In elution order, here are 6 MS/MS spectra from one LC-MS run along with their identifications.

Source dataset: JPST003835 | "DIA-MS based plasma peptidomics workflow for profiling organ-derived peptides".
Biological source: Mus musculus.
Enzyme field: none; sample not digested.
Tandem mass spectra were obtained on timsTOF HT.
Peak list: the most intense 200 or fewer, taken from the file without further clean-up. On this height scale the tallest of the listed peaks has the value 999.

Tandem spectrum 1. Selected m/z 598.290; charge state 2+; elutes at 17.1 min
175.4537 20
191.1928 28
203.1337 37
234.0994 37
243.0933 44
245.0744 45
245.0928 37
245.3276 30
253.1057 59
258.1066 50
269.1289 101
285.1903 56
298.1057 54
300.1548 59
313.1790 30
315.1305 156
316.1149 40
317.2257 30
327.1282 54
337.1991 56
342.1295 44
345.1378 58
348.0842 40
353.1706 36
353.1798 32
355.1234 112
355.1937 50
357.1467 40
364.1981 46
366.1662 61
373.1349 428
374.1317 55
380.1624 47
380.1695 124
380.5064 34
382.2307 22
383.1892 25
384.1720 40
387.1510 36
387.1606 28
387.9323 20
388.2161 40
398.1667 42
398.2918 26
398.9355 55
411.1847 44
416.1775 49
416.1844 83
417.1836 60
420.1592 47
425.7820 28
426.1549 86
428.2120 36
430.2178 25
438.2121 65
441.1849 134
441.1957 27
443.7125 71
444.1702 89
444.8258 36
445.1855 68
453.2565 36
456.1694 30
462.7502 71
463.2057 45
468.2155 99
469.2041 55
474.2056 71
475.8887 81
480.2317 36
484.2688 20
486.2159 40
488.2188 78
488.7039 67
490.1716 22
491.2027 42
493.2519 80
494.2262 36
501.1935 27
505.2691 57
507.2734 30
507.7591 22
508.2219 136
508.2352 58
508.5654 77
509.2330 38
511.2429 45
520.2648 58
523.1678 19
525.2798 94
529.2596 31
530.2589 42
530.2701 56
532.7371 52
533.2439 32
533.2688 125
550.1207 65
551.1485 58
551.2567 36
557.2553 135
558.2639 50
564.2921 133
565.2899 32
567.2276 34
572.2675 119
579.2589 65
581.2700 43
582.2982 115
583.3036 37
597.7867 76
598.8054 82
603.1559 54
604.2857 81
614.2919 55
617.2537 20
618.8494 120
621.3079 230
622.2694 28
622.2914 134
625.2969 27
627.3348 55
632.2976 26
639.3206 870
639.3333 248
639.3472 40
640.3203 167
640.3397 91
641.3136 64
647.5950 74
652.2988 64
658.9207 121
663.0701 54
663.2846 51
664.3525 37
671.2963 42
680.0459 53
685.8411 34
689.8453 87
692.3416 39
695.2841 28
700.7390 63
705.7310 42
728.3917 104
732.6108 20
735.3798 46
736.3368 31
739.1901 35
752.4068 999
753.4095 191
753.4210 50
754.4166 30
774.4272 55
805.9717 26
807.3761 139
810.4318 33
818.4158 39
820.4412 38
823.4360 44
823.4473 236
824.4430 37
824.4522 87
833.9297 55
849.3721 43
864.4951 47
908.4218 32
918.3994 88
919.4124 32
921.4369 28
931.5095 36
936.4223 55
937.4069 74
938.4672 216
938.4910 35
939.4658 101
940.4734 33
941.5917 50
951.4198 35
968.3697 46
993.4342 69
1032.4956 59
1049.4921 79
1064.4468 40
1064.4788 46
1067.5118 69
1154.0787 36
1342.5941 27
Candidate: GAEDALGGHQGAL (confident, 99%)
Chemical formula: C49H78N16O19
Calculated monoisotopic mass: 1194.5629 Da
Share of listed intensity explained: 42%
Matched peaks: y4 at 388.2161 | y5 at 525.2798 | y6 at 582.2982 | y7 at 639.3206 | y8 at 752.4068 | y9 at 823.4473 | y10 at 938.4672 | y11 at 1067.5118 | b3 at 258.1066 | b4 at 373.1349 | b5 at 444.1702 | b6 at 557.2553 | b8 at 671.2963 | b10 at 936.4223 | b11 at 993.4342 | b12 at 1064.4788 | b12++ at 532.7371 | y7-NH3 at 622.2914 | y8-NH3 at 735.3798 | y10-NH3 at 921.4369 | y11-H2O at 1049.4921 | b4-H2O at 355.1234 | b5-H2O at 426.1549 | b10-H2O at 918.3994 | b11-H2O++ at 488.2188 | b11-NH3++ at 488.7039 | a4 at 345.1378 | a5 at 416.1775 | a6 at 529.2596 | a10 at 908.4218 | int. ED at 245.0744 | int. AED-H2O at 298.1057 | int. DAL at 300.1548 | int. AED at 316.1149 | int. GGHQ at 380.1695 | int. AEDA at 387.1510 | b12++ iso1 at 533.2439 | b6 iso1 at 558.2639 | y6 iso1 at 583.3036 | y7 iso1 at 640.3203 | y8 iso1 at 753.4095 | y8 iso2 at 754.4166 | y9 iso1 at 824.4522 | y10 iso1 at 939.4658 | y10 iso2 at 940.4734

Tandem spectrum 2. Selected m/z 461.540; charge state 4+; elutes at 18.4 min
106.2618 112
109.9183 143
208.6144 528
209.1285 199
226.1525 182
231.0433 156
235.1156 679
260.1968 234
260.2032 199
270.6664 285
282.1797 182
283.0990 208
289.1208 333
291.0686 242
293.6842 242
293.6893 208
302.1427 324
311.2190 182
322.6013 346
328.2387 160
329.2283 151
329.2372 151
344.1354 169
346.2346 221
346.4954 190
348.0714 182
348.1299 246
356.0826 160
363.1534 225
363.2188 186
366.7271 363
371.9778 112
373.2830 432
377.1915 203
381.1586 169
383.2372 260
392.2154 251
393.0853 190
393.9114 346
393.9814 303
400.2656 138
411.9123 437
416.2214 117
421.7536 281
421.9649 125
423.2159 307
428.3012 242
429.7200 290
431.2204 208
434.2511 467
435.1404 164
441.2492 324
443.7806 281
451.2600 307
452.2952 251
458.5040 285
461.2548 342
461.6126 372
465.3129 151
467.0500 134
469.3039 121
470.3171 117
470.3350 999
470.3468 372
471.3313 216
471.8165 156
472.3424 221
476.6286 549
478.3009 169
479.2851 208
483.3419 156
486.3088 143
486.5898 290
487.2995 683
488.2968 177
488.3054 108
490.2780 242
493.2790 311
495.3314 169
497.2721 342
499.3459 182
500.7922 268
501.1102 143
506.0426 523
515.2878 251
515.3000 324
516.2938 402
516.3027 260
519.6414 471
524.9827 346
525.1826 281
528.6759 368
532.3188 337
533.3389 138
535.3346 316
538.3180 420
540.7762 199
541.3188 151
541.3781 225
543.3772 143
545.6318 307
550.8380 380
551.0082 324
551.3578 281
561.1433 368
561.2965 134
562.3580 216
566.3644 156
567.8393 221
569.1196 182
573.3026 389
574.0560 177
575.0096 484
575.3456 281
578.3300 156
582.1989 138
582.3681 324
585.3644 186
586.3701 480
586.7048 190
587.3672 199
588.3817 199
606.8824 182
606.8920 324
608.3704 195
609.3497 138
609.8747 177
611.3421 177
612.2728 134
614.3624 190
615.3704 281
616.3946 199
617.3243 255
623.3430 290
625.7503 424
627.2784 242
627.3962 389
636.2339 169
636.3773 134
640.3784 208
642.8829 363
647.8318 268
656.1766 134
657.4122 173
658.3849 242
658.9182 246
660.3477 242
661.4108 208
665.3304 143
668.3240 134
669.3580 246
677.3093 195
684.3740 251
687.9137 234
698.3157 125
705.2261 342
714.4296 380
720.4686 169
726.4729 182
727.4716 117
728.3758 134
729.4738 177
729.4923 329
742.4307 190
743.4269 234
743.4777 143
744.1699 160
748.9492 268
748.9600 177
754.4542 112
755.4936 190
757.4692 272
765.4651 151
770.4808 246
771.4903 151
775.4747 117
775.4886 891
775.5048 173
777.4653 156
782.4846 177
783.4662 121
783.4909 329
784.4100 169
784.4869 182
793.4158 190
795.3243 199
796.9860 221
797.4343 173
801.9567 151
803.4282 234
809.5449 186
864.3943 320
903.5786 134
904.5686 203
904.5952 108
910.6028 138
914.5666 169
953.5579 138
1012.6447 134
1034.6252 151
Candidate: SATRVVQVVKPHAPLIK (confident, 99%)
Chemical formula: C84H147N25O21
Calculated monoisotopic mass: 1842.1203 Da
Share of listed intensity explained: 17%
Matched peaks: y2 at 260.1968 | y3 at 373.2830 | y4 at 470.3350 | y5 at 541.3781 | y7 at 775.4886 | y8 at 903.5786 | y8++ at 452.2952 | y10++ at 551.3578 | y14+++ at 528.6759 | y15+++ at 562.3580 | b4 at 416.2214 | b4++ at 208.6144 | b5 at 515.2878 | b6 at 614.3624 | b7 at 742.4307 | y6-NH3 at 661.4108 | y8-NH3++ at 443.7806 | y11-NH3++ at 606.8824 | b12-H2O++ at 642.8829 | b15-H2O++ at 783.4662 | a5 at 487.2995 | a6 at 586.3701 | a7 at 714.4296 | a5 iso1 at 488.3054

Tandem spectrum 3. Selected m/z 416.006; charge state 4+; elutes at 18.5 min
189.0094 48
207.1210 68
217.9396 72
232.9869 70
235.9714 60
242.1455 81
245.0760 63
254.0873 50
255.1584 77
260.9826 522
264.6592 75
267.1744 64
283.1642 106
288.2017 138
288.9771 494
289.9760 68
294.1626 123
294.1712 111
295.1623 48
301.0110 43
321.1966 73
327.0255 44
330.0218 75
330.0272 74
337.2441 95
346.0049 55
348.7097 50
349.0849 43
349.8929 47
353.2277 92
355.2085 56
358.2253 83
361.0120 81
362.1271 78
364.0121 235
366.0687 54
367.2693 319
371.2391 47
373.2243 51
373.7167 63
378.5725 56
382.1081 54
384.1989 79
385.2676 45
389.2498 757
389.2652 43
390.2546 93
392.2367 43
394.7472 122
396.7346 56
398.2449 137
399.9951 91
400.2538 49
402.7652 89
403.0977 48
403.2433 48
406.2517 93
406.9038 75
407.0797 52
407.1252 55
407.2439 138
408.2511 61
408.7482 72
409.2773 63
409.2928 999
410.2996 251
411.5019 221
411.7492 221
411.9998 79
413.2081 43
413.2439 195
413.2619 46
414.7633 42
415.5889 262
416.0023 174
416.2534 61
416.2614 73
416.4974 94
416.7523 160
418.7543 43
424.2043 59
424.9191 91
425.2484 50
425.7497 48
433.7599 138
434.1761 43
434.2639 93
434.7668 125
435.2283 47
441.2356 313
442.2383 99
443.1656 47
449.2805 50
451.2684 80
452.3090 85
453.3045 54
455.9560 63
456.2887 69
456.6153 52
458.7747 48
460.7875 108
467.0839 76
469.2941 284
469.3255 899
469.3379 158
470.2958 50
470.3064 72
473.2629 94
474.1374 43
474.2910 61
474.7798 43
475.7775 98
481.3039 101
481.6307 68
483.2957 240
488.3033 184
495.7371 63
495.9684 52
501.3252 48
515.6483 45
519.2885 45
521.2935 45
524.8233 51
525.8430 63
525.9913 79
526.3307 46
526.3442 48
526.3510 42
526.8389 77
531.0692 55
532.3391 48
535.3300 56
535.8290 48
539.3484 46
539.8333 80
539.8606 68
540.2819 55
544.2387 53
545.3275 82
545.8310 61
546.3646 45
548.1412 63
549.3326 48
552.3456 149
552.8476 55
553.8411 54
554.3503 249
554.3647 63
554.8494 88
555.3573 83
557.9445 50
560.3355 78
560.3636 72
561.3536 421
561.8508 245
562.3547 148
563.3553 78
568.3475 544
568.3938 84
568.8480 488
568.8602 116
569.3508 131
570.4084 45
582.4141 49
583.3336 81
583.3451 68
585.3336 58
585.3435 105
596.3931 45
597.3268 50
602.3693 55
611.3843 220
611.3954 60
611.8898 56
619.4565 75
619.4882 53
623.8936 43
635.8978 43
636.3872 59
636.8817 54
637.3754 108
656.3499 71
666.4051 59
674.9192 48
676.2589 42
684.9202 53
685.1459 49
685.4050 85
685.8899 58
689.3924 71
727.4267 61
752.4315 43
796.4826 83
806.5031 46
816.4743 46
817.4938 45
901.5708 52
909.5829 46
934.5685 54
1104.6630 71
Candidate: RHFVGLRVLGHTLR (confident, 99%)
Chemical formula: C75H125N27O16
Calculated monoisotopic mass: 1659.9798 Da
Share of listed intensity explained: 31%
Matched peaks: y2 at 288.2017 | y3 at 389.2498 | y5 at 583.3336 | y6++ at 348.7097 | y7++ at 398.2449 | y10++ at 561.3536 | y12+++ at 456.6153 | b2 at 294.1712 | b3 at 441.2356 | b5 at 597.3268 | b7++ at 433.7599 | b8++ at 483.2957 | b9++ at 539.8333 | b10++ at 568.3475 | b11+++ at 424.9191 | y3-H2O at 371.2391 | y5-H2O++ at 283.1642 | y8-NH3 at 934.5685 | y10-NH3 at 1104.6630 | y10-H2O++ at 552.3456 | y11-NH3++ at 602.3693 | b3-NH3 at 424.2043 | b7-NH3++ at 425.2484 | b8-H2O++ at 474.2910 | b8-NH3++ at 474.7798 | a3 at 413.2439 | p-H2O++++ at 411.5019 | p-NH3++++ at 411.7492 | p++++ at 416.0023 | int. VLGH at 407.2439 | y3 iso1 at 390.2546 | int. VLGH iso1 at 408.2511 | p-NH3++++ iso1 at 411.9998 | p++++ iso1 at 416.2534 | b7-NH3++ iso1 at 425.7497 | b7++ iso1 at 434.2639 | b3 iso1 at 442.2383 | y10-H2O++ iso1 at 552.8476 | y10++ iso1 at 561.8508 | y10++ iso2 at 562.3547 | b10++ iso1 at 568.8480 | b10++ iso2 at 569.3508

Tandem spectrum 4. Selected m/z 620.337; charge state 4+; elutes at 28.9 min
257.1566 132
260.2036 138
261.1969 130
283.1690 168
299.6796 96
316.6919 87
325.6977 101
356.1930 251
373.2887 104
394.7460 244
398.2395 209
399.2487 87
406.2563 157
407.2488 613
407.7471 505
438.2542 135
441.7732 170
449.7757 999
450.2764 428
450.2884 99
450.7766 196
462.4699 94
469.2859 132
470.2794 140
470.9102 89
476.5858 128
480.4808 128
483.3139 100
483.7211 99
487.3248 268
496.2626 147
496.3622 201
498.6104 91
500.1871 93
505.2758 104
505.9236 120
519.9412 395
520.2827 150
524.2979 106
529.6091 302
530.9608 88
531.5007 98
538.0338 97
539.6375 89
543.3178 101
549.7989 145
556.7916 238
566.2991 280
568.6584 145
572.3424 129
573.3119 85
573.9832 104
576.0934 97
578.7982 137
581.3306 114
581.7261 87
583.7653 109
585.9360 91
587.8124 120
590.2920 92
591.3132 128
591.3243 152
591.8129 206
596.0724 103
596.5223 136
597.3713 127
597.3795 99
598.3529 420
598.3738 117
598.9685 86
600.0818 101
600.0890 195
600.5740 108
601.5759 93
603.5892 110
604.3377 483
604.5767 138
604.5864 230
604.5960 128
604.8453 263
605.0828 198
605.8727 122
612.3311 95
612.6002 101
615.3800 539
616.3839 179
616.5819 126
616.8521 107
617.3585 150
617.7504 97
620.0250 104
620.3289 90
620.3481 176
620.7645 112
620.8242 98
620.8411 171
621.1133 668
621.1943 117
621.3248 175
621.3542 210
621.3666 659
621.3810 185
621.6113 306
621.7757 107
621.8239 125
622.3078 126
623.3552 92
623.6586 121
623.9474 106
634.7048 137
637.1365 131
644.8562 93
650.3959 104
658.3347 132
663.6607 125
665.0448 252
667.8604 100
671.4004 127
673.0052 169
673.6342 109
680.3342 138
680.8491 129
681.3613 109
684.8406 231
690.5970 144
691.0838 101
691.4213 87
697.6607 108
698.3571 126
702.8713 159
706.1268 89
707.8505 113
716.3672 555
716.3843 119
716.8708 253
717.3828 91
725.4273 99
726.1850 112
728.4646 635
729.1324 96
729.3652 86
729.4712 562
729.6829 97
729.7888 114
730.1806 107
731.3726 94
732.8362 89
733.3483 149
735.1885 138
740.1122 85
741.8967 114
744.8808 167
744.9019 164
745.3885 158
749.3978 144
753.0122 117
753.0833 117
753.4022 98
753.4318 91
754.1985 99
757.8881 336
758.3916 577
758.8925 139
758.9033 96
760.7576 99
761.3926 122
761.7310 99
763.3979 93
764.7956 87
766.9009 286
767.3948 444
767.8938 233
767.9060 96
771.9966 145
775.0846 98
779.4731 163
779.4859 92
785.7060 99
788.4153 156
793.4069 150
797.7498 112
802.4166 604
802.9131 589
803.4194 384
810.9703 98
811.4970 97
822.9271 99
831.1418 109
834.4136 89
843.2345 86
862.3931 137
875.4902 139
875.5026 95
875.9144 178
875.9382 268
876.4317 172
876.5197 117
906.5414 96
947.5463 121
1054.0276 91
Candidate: SAIESRQARPTYATAM[Oxidation]LQNLLK (fairly confident, 90%)
Chemical formula: C106H180N32O34S
Calculated monoisotopic mass: 2477.3060 Da
Share of listed intensity explained: 24%
Matched peaks: y4 at 487.3248 | y5 at 615.3800 | y6 at 728.4646 | y7 at 875.4902 | y7++ at 438.2542 | y9++ at 524.2979 | y16+++ at 612.3311 | y21+++ at 797.7498 | b12++ at 680.8491 | b13++ at 716.3672 | b14++ at 766.9009 | b15++ at 802.4166 | b16++ at 875.9382 | y5-NH3 at 598.3529 | y5-NH3++ at 299.6796 | y7-CH4SO at 811.4970 | y7-CH4SO++ at 406.2563 | b13-NH3++ at 707.8505 | b14-H2O++ at 757.8881 | b14-NH3++ at 758.3916 | b15-H2O++ at 793.4069 | p++++ at 620.3289 | int. LQN at 356.1930 | y5 iso1 at 616.3839 | b13++ iso1 at 716.8708 | y6 iso1 at 729.4712 | b14-NH3++ iso1 at 758.8925 | b15++ iso1 at 802.9131 | b15++ iso2 at 803.4194

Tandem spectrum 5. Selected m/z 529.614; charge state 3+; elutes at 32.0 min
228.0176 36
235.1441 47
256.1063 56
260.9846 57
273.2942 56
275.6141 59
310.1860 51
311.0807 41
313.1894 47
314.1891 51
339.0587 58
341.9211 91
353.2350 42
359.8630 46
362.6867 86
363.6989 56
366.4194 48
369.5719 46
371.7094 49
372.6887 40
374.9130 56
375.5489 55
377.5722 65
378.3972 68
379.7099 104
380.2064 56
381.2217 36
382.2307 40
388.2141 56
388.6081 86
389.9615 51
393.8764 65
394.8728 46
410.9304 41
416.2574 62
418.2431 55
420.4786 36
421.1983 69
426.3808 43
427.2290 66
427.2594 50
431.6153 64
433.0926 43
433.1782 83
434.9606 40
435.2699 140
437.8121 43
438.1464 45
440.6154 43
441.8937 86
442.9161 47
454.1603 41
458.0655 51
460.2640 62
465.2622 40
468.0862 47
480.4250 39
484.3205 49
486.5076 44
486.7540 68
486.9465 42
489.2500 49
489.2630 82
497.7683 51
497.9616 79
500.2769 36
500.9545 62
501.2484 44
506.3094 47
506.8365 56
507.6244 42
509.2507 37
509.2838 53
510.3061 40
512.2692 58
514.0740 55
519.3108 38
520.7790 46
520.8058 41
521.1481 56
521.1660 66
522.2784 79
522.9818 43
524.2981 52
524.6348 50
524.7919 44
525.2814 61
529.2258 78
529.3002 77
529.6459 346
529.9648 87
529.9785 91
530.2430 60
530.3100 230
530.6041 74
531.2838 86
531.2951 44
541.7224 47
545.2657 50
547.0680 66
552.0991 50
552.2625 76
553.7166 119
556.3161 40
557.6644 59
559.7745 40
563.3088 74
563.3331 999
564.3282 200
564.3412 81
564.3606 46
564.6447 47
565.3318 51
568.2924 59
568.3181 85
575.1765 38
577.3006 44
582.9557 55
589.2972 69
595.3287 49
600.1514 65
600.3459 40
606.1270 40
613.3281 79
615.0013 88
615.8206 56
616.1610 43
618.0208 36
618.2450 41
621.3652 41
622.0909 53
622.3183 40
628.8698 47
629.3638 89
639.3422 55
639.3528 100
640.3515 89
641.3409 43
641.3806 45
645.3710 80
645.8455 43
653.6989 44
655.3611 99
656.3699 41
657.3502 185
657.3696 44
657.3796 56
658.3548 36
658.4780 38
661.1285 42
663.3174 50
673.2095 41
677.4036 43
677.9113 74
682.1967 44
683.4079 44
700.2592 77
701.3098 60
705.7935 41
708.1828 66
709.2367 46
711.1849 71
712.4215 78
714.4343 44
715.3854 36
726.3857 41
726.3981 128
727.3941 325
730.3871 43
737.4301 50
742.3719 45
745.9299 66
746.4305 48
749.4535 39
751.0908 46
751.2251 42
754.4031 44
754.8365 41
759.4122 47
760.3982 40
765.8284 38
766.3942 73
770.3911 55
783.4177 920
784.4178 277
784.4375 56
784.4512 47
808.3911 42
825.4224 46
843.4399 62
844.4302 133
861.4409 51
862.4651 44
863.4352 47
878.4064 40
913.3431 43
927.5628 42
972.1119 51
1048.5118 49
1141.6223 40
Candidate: EGIKQTFGYGARLF (fairly confident, 90%)
Chemical formula: C74H111N19O20
Calculated monoisotopic mass: 1585.8253 Da
Share of listed intensity explained: 24%
Matched peaks: y3 at 435.2699 | y4 at 506.3094 | y5 at 563.3331 | y6 at 726.3981 | y6++ at 363.6989 | y7 at 783.4177 | b5 at 556.3161 | b6 at 657.3502 | b8 at 861.4409 | y3-NH3 at 418.2431 | y7-NH3 at 766.3942 | b6-H2O at 639.3422 | b8-H2O at 843.4399 | b8-NH3 at 844.4302 | a6 at 629.3638 | y5 iso1 at 564.3412 | b6 iso1 at 658.3548 | y7 iso1 at 784.4178

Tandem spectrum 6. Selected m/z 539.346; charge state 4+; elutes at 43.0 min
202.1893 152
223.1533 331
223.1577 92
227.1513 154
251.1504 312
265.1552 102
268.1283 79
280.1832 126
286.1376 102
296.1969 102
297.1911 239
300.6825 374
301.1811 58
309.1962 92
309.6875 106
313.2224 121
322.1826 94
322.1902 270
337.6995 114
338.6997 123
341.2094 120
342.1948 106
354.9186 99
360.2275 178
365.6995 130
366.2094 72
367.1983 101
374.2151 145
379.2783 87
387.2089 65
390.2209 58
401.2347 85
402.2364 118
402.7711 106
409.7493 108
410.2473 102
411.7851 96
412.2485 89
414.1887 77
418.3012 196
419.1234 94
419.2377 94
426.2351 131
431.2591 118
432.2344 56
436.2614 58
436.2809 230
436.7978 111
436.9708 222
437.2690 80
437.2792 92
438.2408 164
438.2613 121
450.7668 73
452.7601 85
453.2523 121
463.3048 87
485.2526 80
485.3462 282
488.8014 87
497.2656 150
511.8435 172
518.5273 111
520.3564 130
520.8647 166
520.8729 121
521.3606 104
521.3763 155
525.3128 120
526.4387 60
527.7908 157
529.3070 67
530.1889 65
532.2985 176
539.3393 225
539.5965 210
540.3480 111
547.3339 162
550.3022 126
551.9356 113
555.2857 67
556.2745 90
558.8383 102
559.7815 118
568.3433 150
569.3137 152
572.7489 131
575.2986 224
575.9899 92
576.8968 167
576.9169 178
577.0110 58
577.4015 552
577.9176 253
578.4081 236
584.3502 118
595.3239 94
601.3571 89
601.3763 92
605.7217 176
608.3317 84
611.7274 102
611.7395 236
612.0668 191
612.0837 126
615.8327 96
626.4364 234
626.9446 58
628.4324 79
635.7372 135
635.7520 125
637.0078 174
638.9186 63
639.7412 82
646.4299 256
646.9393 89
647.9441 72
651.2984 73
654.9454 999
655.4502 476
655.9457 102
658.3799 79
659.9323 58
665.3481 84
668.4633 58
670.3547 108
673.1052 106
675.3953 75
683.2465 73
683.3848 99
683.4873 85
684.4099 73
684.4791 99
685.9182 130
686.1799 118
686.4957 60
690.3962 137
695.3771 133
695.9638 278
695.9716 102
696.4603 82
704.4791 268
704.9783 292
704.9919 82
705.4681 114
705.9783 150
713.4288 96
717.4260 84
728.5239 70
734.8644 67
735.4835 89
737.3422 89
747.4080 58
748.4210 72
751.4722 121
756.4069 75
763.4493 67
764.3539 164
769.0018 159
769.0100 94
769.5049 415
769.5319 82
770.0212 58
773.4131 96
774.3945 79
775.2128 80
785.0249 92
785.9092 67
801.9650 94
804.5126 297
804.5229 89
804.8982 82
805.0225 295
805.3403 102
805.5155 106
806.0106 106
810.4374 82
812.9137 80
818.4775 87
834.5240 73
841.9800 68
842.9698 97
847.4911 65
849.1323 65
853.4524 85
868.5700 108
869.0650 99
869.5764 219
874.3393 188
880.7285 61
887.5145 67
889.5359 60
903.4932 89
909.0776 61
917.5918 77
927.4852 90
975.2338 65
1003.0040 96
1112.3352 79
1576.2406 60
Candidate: HLAPKAEVGVIAKALVRLLR (confident, 99%)
Chemical formula: C99H176N30O23
Calculated monoisotopic mass: 2153.3525 Da
Share of listed intensity explained: 30%
Matched peaks: y6 at 769.5319 | y9++ at 520.3564 | y10++ at 576.8968 | y11++ at 626.4364 | y12++ at 654.9454 | y12+++ at 436.9708 | y13++ at 704.4791 | y14++ at 769.0018 | y15++ at 804.5126 | y16++ at 868.5700 | y17+++ at 611.7274 | y19+++ at 673.1052 | b2 at 251.1504 | b3 at 322.1902 | b4 at 419.2377 | b5 at 547.3339 | b6++ at 309.6875 | b7 at 747.4080 | b7++ at 374.2151 | b9 at 903.4932 | y9-NH3++ at 511.8435 | y12-NH3++ at 646.4299 | y13-NH3++ at 695.9638 | b4-H2O at 401.2347 | b6-NH3 at 601.3571 | b6-H2O++ at 300.6825 | b7-NH3++ at 365.6995 | b14-H2O++ at 684.4099 | a2 at 223.1533 | int. EVG-H2O at 268.1283 | int. EVG at 286.1376 | int. APK at 297.1911 | int. IAK at 313.2224 | int. PKAE at 426.2351 | b6-H2O++ iso1 at 301.1811 | y17+++ iso1 at 612.0668 | y12++ iso1 at 655.4502 | y12++ iso2 at 655.9457 | y13-NH3++ iso1 at 696.4603 | y13++ iso1 at 704.9783 | y16++ iso1 at 869.0650